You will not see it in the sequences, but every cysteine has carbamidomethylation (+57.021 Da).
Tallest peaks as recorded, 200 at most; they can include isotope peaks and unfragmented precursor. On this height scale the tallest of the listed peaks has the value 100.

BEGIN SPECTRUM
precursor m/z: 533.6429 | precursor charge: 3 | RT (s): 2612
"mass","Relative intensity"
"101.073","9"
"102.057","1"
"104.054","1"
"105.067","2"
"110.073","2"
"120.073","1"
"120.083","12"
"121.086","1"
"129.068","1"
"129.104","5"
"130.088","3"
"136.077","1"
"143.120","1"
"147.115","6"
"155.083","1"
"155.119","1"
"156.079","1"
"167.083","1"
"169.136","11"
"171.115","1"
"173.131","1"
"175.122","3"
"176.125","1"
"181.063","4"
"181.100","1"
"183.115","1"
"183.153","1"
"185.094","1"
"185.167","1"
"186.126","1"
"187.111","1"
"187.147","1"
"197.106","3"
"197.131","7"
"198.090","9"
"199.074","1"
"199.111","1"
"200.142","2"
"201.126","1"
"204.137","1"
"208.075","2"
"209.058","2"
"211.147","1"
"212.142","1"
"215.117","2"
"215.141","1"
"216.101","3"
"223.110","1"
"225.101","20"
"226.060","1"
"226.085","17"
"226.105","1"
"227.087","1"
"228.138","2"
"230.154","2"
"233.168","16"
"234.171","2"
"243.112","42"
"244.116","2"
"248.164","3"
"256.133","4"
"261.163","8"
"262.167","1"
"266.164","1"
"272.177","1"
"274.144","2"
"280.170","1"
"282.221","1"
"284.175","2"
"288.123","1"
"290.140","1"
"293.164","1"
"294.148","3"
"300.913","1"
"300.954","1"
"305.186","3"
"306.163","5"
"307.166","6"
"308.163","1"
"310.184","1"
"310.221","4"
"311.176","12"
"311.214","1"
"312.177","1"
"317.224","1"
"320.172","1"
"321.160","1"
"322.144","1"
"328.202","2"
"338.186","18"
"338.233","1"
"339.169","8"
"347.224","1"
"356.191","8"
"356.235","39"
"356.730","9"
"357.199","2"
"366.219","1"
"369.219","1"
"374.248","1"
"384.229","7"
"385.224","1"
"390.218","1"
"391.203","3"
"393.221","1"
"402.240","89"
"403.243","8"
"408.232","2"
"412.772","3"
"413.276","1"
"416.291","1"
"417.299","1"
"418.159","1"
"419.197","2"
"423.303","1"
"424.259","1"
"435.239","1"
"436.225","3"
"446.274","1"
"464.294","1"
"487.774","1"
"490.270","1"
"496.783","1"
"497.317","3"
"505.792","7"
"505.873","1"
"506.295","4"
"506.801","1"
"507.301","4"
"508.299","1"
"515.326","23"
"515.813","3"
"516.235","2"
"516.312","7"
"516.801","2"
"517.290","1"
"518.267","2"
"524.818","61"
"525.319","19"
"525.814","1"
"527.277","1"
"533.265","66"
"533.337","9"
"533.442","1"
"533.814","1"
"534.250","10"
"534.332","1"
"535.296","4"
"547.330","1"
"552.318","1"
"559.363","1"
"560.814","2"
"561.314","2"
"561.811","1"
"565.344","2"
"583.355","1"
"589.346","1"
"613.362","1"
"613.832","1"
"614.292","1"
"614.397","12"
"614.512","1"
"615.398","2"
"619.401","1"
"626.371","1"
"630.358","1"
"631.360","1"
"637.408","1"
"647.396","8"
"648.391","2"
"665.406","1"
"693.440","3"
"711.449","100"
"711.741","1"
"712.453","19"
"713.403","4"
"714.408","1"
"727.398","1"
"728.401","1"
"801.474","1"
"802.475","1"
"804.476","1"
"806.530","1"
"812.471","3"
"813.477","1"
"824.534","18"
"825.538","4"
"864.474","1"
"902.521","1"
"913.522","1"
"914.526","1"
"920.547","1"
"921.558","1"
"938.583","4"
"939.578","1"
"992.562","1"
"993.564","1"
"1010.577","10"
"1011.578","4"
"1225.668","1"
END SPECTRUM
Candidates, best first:
#1 LFISQPTVSTQIHK [very high, 99%]
Theoretical neutral mass: 1597.8828 Da
Bond coverage: 9 of 13
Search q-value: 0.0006
Measured neutral mass: 1597.907 Da
Residues whose order the peaks leave open: L1-F2, S4-Q5, T10-I12
Identified fragments: y1+ 147.115, y2+ 284.175, y5+ 626.371, y6+ 713.403, y7+ 812.471, y8+ 913.522, y9+ 1010.577, y9++ 505.792, y11+ 1225.668, b2+ 261.163, b3+ 374.248, b5+ 589.346, y1-H2O+ 129.104, y1-NH3+ 130.088, y2-H2O+ 266.164, y9-H2O+ 992.562, y9-H2O++ 496.783, y10-H2O++ 560.814, y10-NH3++ 561.314, b3-H2O+ 356.235, a2+ 233.168, immonium Q 101.073, immonium H 110.073, immonium F 120.083, immonium F 13C 121.086, a2+ 13C 234.171, b2+ 13C 262.167, y9++ 13C 506.295, y9++ 13C2 506.801, y10-NH3++ 13C 561.811, y6+ 13C 714.408, y7+ 13C 813.477, y8+ 13C 914.526, y9-H2O+ 13C 993.564, y9+ 13C 1011.578
Probably co-isolated: QNLPVLPGTK (2+, m/z 533.82): b2+ 243.112, y2+ 248.164, y3+ 305.186, y4+ 402.240, y5+ 515.326, b5+ 552.318, y6+ 614.397, b6+ 665.406, y7+ 711.449, y8+ 824.534, y9+ 938.583

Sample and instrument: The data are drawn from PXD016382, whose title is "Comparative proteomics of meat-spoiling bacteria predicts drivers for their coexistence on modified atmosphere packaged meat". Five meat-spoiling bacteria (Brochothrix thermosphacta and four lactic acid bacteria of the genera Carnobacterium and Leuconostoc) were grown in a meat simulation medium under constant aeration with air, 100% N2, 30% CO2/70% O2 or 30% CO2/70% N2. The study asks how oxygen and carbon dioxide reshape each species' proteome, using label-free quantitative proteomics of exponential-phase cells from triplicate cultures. The sample was digested using trypsin. The peptide ions were fragmented by HCD; the mass spectrometer was Q Exactive HF-X.